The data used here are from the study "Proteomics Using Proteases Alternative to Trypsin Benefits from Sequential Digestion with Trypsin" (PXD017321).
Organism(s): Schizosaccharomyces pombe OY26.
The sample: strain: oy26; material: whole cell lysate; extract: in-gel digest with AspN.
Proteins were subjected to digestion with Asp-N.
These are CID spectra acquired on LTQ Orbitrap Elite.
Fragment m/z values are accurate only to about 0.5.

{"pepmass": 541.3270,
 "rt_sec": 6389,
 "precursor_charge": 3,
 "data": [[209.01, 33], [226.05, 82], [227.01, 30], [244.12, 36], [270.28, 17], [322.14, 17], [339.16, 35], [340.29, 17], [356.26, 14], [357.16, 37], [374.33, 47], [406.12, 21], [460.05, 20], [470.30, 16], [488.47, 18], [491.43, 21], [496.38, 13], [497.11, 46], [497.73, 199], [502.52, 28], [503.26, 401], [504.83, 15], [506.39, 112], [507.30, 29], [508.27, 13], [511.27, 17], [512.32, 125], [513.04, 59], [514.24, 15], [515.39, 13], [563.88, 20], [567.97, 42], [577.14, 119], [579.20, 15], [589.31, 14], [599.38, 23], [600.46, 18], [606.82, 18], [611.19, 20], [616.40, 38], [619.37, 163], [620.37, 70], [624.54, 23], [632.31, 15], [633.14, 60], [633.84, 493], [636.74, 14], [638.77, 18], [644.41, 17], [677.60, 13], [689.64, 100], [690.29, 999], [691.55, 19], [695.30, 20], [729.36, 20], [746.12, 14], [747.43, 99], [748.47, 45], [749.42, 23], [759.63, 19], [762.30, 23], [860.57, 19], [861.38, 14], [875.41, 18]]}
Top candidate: DKLLEYLKIRFAL
Certainty: 99%
Next best: none found
PTMs: none
Molecular formula: C78H128N18O19
Precursor mass error: -0.7 ppm
Share of listed intensity explained: 75%
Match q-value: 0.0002
Protein: CTP synthase (ura7, O42644)
Residues: 257-269
Order not fixed by the main ion series: R10-A12
Labelled peaks: [(226.05, "b2-H2O"), (244.12, "b2"), (339.16, "b3-H2O"), (357.16, "b3"), (374.33, "y6++"), (497.73, "b12+++"), (502.52, "b8++"), (503.26, "y12+++"), (506.39, "y4"), (507.30, "y4 isotope"), (512.32, "y8++"), (577.14, "y9++"), (599.38, "b5"), (619.37, "y5"), (620.37, "y5 isotope"), (633.84, "y10++"), (690.29, "y11++"), (747.43, "y6"), (748.47, "y6 isotope"), (762.30, "b6")]